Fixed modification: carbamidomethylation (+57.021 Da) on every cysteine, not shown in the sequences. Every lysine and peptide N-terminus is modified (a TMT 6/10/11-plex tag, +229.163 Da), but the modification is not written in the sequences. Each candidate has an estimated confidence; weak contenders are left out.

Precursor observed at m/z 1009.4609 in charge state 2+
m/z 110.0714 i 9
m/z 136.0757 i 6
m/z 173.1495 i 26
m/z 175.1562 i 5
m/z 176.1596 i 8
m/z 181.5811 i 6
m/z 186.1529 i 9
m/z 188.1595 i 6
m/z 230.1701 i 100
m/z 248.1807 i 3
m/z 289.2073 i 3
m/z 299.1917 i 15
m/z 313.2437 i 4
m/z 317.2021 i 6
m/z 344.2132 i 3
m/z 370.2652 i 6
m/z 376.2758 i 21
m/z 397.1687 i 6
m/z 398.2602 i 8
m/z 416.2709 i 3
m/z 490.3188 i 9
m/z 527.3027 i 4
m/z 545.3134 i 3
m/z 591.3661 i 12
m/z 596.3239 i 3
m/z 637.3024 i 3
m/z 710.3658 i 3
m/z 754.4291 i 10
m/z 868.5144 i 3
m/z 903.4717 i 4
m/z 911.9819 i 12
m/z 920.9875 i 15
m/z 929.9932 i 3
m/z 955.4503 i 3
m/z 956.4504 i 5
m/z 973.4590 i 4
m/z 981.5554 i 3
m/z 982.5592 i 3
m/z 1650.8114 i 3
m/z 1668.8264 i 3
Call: S[Phospho]VES[Phospho]NMNIYTNK
How sure: 0.98
Modified residues: phosphorylation on S1 and phosphorylation on S4 | Formula: C74[13C]8H136N18[15N]2O32P2S | Calculated mass: 2016.9035 Da | Precursor error: +1.9 ppm | Backbone bonds with an ion: 6 of 11 | Neutral mass: 2016.907 Da | Residues whose order the peaks leave open: V2-M6, N7-I8
Ions assigned: 230.1701 -> cleaved tag | 376.2758 -> y1+ | 591.3661 -> y3+ | 754.4291 -> y4+ | 490.3188 -> y2+ | 398.2602 -> b2-H3PO4+ | 397.1687 -> b1+ | 136.0757 -> Imm-Y | 527.3027 -> b3-H3PO4+ | 982.5592 -> y6+ isotope | 981.5554 -> y6+

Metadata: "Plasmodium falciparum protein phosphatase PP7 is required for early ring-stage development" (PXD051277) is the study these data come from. The sample originates from Plasmodium falciparum 3D7. Recorded for this sample: strain: 3D7 DiCre PP7-HA:loxP; material: schizonts (saponin-lysed parasite pellet); medium: RPMI 1640 with Albumax II in human erythrocytes; extract: SMOAC phosphopeptide enrichment, basic reversed-phase fractionation; tmt channels: vehicle (DMSO) vs rapamycin-induced PP7 disruption, 5 each; fraction: fraction 4. Peptides were generated by digestion with trypsin. Instrument used: Orbitrap Eclipse. Fragmentation used: HCD.